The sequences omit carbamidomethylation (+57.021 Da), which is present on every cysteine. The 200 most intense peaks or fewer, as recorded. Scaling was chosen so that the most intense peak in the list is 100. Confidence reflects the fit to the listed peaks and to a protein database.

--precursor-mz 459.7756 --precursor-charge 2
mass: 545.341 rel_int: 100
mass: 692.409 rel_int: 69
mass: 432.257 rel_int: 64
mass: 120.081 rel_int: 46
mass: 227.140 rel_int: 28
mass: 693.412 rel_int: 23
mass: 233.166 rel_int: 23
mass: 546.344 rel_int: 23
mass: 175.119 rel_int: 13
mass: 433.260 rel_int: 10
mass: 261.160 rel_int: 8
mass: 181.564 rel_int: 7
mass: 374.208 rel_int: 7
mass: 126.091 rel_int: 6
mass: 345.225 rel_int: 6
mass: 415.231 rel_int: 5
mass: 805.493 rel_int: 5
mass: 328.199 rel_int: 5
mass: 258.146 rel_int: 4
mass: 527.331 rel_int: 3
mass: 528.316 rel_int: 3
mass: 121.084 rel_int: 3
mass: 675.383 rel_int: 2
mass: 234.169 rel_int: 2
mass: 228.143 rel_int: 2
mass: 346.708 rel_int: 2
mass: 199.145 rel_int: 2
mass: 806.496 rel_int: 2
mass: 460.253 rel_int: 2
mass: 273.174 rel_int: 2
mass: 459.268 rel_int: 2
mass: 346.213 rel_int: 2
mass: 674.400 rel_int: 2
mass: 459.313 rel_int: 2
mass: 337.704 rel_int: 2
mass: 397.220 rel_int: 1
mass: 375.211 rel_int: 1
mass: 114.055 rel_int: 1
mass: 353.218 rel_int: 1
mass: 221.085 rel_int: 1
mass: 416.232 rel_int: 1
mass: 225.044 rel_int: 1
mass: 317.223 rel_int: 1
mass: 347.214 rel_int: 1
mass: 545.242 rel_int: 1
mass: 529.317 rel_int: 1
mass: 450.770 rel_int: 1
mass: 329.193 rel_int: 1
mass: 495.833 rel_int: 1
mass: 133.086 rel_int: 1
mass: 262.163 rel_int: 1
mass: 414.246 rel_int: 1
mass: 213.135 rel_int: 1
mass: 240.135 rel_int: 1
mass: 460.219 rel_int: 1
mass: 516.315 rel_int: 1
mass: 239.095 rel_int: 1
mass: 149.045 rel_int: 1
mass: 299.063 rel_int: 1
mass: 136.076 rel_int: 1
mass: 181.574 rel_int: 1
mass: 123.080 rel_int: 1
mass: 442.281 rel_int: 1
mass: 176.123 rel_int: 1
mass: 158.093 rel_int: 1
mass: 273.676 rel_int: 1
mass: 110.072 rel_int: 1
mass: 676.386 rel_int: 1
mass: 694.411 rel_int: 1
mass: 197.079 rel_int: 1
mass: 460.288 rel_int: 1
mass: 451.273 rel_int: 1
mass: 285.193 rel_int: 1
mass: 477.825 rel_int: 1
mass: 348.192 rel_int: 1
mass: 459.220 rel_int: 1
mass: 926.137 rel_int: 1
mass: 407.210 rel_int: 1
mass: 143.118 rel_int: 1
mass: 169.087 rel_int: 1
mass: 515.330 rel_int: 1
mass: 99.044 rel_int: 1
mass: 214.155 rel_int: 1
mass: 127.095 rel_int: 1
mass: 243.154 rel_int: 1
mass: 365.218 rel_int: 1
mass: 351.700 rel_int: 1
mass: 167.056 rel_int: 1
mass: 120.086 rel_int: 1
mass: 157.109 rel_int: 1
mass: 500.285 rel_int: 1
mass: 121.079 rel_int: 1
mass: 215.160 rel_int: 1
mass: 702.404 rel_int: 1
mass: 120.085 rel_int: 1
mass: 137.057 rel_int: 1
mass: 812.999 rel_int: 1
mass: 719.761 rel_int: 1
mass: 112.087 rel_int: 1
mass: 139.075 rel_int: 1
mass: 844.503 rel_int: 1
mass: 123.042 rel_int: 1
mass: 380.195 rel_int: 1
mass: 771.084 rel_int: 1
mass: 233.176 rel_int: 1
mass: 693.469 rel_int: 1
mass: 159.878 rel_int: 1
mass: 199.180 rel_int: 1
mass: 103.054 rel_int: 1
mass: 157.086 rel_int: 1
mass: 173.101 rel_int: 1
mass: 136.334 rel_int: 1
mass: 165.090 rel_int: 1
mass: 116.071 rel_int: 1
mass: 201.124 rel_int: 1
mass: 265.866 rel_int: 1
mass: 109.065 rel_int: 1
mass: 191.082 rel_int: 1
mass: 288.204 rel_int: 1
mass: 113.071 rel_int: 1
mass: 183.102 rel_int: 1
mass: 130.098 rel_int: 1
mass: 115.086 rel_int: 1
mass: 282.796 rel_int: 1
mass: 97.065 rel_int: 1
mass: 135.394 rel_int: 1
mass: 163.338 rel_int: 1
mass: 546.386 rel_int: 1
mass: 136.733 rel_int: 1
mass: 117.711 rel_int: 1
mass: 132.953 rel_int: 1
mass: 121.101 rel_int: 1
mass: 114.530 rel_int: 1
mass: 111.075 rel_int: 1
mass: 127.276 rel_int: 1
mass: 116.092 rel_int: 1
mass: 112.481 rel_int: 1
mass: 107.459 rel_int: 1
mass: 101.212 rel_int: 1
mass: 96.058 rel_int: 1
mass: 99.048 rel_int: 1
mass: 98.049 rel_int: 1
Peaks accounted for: {"175.119": "y1 +R", "345.225": "y2 +K(+42.01)", "432.257": "y3 +S", "545.341": "y4 +L", "273.174": "y4++", "692.409": "y5 +F", "346.708": "y5++", "805.493": "y6 +L", "114.055": "b1 +(+42.01)-A", "227.140": "b2 +L", "374.208": "b3 +F", "157.109": "y1-H2O", "158.093": "y1-NH3", "328.199": "y2-NH3", "414.246": "y3-H2O", "415.231": "y3-NH3", "527.331": "y4-H2O", "528.316": "y4-NH3", "674.400": "y5-H2O", "675.383": "y5-NH3", "337.704": "y5-H2O++", "199.145": "a2", "346.213": "a3", "450.770": "prec-H2O++", "201.124": "int LS", "233.166": "int LF-CO", "240.135": "int SK(+42.01)-H2O", "258.146": "int SK(+42.01)", "261.160": "int LF", "348.192": "int FLS", "112.087": "imm. R-NH3", "120.081": "imm. F", "126.091": "imm. K(ac)-NH3", "143.118": "imm. K(ac)", "127.095": "imm. K(ac)-NH3 isotope", "176.123": "y1 isotope", "228.143": "b2 isotope", "234.169": "int LF-CO isotope", "262.163": "int LF isotope", "273.676": "y4++ isotope", "347.214": "y5++ isotope", "375.211": "b3 isotope", "416.232": "y3-NH3 isotope", "433.260": "y3 isotope", "451.273": "prec-H2O++ isotope", "529.317": "y4-NH3 isotope", "546.344": "y4 isotope", "676.386": "y5-NH3 isotope", "693.412": "y5 isotope", "694.411": "y5 2nd isotope", "806.496": "y6 isotope"}
Matches:
- (+42.01)-ALFLSK(+42.01)R (confidence 0.70)
- (+42.01)-AIFLSK(+42.01)R (confidence 0.30)
I/L variants: identical fragment masses.
Precursor neutral mass: 917.537 Da

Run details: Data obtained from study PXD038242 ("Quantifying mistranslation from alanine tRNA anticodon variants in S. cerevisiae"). Sample origin: Saccharomyces cerevisiae. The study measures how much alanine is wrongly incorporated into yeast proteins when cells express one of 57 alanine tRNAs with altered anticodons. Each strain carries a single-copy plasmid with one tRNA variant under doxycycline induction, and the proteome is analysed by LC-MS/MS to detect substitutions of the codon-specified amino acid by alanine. Sample details: material: cells; medium: medium lacking leucine and uracil. The peptides result from digestion with trypsin. Fragmentation was carried out by HCD, with Orbitrap Eclipse as the instrument.